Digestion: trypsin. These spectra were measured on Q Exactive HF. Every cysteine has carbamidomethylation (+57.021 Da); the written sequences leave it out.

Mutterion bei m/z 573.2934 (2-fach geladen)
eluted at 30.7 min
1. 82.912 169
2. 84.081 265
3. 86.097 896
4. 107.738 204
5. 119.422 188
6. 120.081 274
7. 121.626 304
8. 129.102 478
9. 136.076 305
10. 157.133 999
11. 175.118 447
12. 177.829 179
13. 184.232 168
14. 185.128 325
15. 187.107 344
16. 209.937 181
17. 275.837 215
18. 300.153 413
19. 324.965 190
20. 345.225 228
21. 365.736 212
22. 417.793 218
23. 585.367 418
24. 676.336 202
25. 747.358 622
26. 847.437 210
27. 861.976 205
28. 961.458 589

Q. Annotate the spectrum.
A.
86.10,imm. L/I
157.13,a2
175.12,y1
185.13,b2
300.15,b3
345.23,y3
747.36,y7
961.46,y9

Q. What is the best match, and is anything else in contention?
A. AIDVATDDVAR (99%)

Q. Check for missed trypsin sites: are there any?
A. No missed sites.